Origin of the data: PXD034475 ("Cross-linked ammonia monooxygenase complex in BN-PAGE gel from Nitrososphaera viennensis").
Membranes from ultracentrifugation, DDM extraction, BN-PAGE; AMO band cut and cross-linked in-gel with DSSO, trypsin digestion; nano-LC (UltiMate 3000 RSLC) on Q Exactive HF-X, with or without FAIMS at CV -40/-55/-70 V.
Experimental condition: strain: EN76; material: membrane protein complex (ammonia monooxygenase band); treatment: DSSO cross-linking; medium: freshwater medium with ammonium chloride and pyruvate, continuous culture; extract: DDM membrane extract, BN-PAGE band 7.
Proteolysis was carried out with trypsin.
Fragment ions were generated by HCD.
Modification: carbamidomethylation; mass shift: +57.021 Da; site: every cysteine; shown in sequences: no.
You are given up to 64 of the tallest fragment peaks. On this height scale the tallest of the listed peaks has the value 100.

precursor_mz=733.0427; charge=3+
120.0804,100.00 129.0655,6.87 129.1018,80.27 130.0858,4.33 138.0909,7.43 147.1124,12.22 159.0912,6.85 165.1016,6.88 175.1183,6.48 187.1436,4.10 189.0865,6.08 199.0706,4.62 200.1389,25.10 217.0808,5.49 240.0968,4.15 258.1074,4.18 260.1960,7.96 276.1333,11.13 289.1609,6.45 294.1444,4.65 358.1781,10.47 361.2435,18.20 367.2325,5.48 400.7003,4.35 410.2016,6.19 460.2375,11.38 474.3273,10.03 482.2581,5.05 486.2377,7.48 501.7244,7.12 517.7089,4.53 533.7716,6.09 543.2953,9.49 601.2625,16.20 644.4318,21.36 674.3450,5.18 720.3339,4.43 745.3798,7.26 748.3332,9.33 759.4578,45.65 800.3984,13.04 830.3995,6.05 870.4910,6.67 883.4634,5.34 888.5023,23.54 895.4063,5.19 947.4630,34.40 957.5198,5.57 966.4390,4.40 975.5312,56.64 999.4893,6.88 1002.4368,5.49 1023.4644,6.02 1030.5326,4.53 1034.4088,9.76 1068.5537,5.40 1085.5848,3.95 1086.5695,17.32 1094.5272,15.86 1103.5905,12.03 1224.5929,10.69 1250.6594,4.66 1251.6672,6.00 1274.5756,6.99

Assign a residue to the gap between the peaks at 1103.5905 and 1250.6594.
Spacing 147.0689 -> phenylalanine (F), residue mass 147.0684.

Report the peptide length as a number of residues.
19 residues in total.

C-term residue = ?
Lysine, symbol K.

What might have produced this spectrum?
* AKPLM(+15.99)QDFFQSEN(+0.98)GLLTLK 0.95

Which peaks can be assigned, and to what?
120.0804 -> Imm-F; 129.1018 -> y1-18; 130.0858 -> y1-17; 147.1124 -> y1; 189.0865 -> int SE-28; 199.0706 -> int SE-18; 200.1389 -> b2; 217.0808 -> int SE; 260.1960 -> y2; 276.1333 -> int FQ; 358.1781 -> int PLM(+15.99); 361.2435 -> y3; 400.7003 -> b7^2; 474.3273 -> y4; 486.2377 -> int PLM(+15.99)Q; 543.2953 -> y10-18^2; 601.2625 -> int PLM(+15.99)QD; 644.4318 -> y6; 748.3332 -> int PLM(+15.99)QDF; 759.4578 -> y7; 800.3984 -> b7; 870.4910 -> y8-18; 883.4634 -> b8-64; 888.5023 -> y8; 947.4630 -> b8; 957.5198 -> y9-18; 975.5312 -> y9; 999.4893 -> y17^2; 1030.5326 -> b9-64; 1085.5848 -> y10-18; 1086.5695 -> y10-17; 1094.5272 -> b9; 1103.5905 -> y10; 1250.6594 -> y11; 1251.6672 -> y11 isotope

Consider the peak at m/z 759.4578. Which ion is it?
The ion at m/z 759.4578 is y7, corresponding to the last 7 residues (NGLLTLK), charge 1+.